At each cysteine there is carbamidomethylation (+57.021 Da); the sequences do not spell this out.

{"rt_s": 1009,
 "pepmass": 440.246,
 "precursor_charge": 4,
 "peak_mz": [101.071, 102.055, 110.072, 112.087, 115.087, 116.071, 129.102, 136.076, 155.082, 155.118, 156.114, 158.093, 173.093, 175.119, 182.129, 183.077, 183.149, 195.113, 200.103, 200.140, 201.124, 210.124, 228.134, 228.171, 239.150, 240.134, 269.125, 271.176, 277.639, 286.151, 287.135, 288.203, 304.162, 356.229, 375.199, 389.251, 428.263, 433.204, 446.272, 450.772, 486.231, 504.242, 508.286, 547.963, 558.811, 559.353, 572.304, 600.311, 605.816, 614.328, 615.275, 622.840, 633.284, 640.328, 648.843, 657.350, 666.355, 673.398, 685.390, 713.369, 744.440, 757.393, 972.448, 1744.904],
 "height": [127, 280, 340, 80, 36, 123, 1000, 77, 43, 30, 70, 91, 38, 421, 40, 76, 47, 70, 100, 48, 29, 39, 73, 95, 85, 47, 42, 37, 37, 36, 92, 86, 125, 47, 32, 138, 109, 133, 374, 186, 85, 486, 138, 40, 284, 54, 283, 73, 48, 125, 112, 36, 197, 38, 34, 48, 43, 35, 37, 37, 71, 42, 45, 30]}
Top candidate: VKAQSQTDRANLGTLR, 0.98
Monoisotopic mass: 1756.9544 Da | Matched intensity: 38% | Neutral mass: 1756.955 Da | Stretches of unproven order: V1-K2, A3-Q4
Assigned peaks:
  175.119 y(1)+
  288.203 y(2)+
  389.251 y(3)+
  446.272 y(4)+
  559.353 y(5)+
  673.398 y(6)+
  744.440 y(7)+
  450.772 y(8)++
  508.286 y(9)++
  558.811 y(10)++
  622.840 y(11)++
  666.355 y(12)++
  228.171 b(2)+
  600.311 b(11)++
  158.093 y(1)-NH3+
  271.176 y(2)-NH3+
  428.263 y(4)-H2O+
  614.328 y(11)-NH3++
  657.350 y(12)-H2O++
  757.393 y(14)-NH3++
  269.125 AQS-H2O internal
  287.135 AQS internal
  101.071 immonium Q
  112.087 immonium R-NH3

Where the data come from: The sample comes from Homo sapiens. Sample conditions: strain: EBV-transformed B-lymphoblastoid cell line; material: cells; medium: RPMI with 10% fetal calf serum; extract: HLA-DQ bound peptides, anti-DQ affinity purification and acid elution; method: nano-LC C18, Q Exactive data-dependent acquisition, positive mode. Precursors were fragmented using HCD.